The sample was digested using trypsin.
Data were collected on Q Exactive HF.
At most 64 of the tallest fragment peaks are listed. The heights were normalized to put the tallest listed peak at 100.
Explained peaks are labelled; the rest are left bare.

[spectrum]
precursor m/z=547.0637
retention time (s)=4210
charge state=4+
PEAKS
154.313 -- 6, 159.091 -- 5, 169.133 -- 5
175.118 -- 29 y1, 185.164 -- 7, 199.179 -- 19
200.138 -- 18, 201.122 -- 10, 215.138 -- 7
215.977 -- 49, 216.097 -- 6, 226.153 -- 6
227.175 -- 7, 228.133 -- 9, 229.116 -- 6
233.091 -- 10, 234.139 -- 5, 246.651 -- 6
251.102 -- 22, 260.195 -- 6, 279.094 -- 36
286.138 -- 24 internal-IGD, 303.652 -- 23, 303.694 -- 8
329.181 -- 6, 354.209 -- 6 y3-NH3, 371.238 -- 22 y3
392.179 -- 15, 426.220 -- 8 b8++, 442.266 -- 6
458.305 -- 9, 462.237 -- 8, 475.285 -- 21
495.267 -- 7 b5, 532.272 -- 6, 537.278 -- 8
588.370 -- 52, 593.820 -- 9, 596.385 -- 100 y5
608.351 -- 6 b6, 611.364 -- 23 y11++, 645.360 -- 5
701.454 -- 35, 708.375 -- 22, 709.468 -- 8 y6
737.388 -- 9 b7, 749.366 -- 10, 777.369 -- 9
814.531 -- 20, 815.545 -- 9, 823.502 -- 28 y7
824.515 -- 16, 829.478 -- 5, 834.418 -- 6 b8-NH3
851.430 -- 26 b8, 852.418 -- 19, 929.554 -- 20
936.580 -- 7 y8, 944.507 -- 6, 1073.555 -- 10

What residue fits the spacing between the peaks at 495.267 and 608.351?
The gap amounts to 113.084; the matching residue is leucine or isoleucine (L/I) at residue mass 113.084.

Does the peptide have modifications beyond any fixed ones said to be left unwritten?
No, none.

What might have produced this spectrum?
#1 KTHGAIENIGDLLNIPKPVR	90%

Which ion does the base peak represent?
The signal at m/z 596.385 corresponds to y5, namely the last 5 residues (PKPVR), charge 1+.

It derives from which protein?
UvrABC system protein C (uvrC, Q8CWX4), residues 361 to 380.